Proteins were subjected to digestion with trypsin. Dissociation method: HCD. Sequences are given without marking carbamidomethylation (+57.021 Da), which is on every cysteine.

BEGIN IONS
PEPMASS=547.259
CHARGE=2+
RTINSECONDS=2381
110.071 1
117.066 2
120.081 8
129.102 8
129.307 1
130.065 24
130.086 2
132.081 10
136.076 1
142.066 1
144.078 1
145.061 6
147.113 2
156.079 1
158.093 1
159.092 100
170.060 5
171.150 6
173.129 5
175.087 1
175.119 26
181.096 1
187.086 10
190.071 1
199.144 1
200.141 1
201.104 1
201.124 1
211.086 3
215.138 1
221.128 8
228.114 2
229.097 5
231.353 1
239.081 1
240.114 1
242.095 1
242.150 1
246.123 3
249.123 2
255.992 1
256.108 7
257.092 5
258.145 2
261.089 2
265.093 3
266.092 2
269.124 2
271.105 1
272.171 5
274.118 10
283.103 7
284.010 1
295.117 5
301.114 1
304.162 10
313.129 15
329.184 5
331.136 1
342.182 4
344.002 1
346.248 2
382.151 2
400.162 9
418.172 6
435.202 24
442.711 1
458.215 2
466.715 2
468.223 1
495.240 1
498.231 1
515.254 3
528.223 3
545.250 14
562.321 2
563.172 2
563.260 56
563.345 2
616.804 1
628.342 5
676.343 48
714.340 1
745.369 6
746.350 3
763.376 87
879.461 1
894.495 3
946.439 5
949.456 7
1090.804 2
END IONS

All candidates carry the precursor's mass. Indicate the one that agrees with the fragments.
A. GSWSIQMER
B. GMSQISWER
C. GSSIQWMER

Select A (GSWSIQMER).

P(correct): 0.99
Explained peaks: a2 at 117.07; b2 at 145.06; y1-NH3 at 158.09; W immonium at 159.09; SI-CO internal at 173.13; y1 at 175.12; SI internal at 201.12; IQ internal at 242.15; SW-CO internal at 246.12; SW-H2O internal at 256.11; ME internal at 261.09; SW internal at 274.12; y2 at 304.16; b3-H2O at 313.13; SIQ internal at 329.18; b3 at 331.14; b4-H2O at 400.16; b4 at 418.17; y3 at 435.20; y7-NH3++ at 466.72; y4-H2O at 545.25; y4 at 563.26; y5 at 676.34; y6-H2O at 745.37; y6-NH3 at 746.35; y6 at 763.38; y7 at 949.46